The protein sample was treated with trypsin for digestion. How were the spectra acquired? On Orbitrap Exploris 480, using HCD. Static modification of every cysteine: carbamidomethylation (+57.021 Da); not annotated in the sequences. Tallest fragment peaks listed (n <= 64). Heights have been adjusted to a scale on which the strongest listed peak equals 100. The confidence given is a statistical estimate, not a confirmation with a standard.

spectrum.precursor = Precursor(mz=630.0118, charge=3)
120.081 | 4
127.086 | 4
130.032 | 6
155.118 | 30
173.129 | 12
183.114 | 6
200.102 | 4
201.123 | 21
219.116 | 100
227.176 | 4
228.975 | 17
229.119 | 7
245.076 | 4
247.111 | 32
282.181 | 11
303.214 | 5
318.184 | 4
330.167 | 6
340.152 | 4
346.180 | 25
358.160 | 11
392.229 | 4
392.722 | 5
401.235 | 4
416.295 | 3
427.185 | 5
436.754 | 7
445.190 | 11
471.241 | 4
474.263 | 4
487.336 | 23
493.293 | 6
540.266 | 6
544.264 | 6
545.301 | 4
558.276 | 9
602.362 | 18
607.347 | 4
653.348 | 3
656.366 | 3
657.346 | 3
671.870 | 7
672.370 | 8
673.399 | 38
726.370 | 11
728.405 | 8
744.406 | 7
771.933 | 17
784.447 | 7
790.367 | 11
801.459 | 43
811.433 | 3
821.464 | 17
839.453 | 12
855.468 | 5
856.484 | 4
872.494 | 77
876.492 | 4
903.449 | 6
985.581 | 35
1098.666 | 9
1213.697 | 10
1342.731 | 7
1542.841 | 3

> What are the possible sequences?
- M(+15.99)VVSLEDLLAQADALRK (0.99)

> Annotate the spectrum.
173.129: int. SL-CO, 183.114: b(2)-CH4SO, 200.102: int. AQ, 201.123: int. SL, 219.116: a(2), 227.176: int. LL, 229.119: int. DL, 245.076: int. ED, 247.111: b(2), 282.181: b(3)-CH4SO, 303.214: y(2), 318.184: a(3), 330.167: int. SLE, 340.152: int. LED-H2O, 346.180: b(3), 358.160: int. LED, 392.229: y(7)-H2O++, 392.722: y(7)-NH3++, 401.235: y(7)++, 416.295: y(3), 436.754: y(8)++, 445.190: int. SLED, 487.336: y(4), 493.293: y(9)++, 602.362: y(5), 607.347: y(11)++, 656.366: y(6)-NH3, 671.870: y(12)++, 672.370: y(12)++ isotope, 673.399: y(6), 726.370: b(7)-CH4SO, 728.405: y(13)++, 771.933: y(14)++, 790.367: b(7), 801.459: y(7), 821.464: y(15)++, 839.453: b(8)-CH4SO, 855.468: y(8)-NH3, 872.494: y(8), 903.449: b(8), 985.581: y(9), 1098.666: y(10), 1213.697: y(11), 1342.731: y(12), 1542.841: y(14)